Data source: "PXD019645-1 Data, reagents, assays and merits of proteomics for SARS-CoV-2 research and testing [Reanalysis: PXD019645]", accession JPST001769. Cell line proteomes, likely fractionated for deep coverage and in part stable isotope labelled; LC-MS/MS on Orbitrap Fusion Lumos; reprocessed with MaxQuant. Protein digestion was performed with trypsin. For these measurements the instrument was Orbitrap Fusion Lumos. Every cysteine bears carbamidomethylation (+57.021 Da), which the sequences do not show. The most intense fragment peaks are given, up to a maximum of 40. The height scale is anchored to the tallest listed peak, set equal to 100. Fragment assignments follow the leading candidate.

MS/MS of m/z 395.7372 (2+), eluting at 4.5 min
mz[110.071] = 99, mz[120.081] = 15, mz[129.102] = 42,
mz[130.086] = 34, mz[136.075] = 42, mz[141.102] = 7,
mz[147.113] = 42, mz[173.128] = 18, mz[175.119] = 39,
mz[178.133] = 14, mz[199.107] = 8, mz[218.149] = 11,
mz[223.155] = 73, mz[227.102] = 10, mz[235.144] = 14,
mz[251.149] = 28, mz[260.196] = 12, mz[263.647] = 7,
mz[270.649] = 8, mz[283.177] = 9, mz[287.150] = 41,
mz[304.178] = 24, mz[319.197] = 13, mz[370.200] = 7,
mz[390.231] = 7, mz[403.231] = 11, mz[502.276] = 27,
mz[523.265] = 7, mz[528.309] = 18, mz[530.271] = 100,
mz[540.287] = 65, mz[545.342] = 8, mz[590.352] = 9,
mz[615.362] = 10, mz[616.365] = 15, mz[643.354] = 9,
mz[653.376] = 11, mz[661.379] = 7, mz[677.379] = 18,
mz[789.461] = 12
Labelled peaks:
* 129.102 = y1-H2O
* 130.086 = y1-NH3
* 147.113 = y1
* 173.128 = a2
* 218.149 = y2
* 319.197 = y3
* 390.231 = y4
* 590.352 = y6
* 677.379 = y7
Candidate: LSSLATAK
Chance of being right: 0.50
Other candidates: LSSIATAK, 0.50
Observed mass: 789.460 Da